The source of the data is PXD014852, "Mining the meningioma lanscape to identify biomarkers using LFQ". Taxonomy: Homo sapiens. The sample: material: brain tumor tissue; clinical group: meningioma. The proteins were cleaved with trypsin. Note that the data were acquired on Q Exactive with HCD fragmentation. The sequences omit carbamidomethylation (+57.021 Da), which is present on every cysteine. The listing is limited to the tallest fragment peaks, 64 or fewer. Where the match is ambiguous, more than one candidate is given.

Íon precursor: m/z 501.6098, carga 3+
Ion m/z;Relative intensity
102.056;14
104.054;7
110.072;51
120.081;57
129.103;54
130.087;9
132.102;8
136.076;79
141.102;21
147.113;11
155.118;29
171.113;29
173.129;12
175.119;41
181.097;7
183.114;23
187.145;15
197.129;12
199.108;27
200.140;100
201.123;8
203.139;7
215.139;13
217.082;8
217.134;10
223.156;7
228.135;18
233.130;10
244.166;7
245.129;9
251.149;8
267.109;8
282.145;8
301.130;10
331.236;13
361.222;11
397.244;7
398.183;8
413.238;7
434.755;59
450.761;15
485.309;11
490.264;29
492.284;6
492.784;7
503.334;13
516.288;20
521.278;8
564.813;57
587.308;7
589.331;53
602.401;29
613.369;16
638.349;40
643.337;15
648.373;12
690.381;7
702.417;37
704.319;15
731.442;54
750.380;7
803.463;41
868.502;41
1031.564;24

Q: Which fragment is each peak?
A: 175.12 y1 +R, 503.33 y4 +TVK, 602.40 y5 +V, 731.44 y6 +E, 868.50 y7 +H, 434.76 y7++, 1031.56 y8 +Y, 516.29 y8++, 564.81 y9++ +P, 638.35 y10++ +F, 228.14 b2 +NI, 200.14 a2, 173.13 int VT-CO, 183.11 int VT-H2O, 201.12 int VT, 217.13 int FP-CO, 245.13 int FP, 267.11 int HE, 301.13 int YH, 398.18 int PYH, 521.28 int IFPY, 102.06 Imm-E, 110.07 Imm-H, 120.08 Imm-F, 136.08 Imm-Y

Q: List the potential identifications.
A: NIFPYHEVTVKR
Assignment confidence: 99%
Also possible: none

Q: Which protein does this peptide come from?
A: Glycogen debranching enzyme (AGL, P35573), residues 1304 to 1315.

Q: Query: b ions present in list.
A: b2.